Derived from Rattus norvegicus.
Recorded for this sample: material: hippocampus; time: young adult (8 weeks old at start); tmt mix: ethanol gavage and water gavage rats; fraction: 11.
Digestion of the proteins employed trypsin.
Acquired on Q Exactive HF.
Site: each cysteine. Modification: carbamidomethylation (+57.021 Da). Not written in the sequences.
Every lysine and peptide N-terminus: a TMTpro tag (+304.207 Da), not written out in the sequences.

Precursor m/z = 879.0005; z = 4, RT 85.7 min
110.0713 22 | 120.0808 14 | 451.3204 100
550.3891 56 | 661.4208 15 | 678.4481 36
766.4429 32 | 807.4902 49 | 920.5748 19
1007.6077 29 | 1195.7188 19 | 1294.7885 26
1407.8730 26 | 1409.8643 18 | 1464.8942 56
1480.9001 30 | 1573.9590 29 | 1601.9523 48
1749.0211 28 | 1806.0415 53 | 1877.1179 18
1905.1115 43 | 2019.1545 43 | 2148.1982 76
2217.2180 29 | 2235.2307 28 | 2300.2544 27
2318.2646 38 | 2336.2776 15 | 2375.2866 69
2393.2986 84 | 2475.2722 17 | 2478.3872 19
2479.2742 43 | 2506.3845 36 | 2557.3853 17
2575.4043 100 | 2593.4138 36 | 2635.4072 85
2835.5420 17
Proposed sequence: KTVEEVLGHFGVNESTGLSLEQVK
How sure: near certain, 99%
Could also be: nothing close
Modifications: only the fixed ones
Monoisotopic mass: 3511.9708 Da
Matched intensity: 84%
Bonds covered: 19 of 23
Measured neutral mass: 3511.973 Da
Fragment matches: {"110.0713": "Imm-H", "120.0808": "Imm-F", "451.3204": "y1", "550.3891": "y2", "661.4208": "y3-17", "678.4481": "y3", "807.4902": "y4", "920.5748": "y5", "1007.6077": "y6", "1195.7188": "b5", "1294.7885": "b6", "1407.8730": "b7", "1464.8942": "b8", "1573.9590": "a9", "1601.9523": "b9", "1749.0211": "b10", "1806.0415": "b11", "1877.1179": "a12", "1905.1115": "b12", "2019.1545": "b13", "2148.1982": "b14", "2217.2180": "b15-18", "2235.2307": "b15", "2300.2544": "y19-18", "2318.2646": "y19", "2336.2776": "b16", "2375.2866": "b17-18", "2393.2986": "b17", "2478.3872": "a18", "2506.3845": "b18", "2575.4043": "b19-18", "2593.4138": "b19", "2835.5420": "b21"}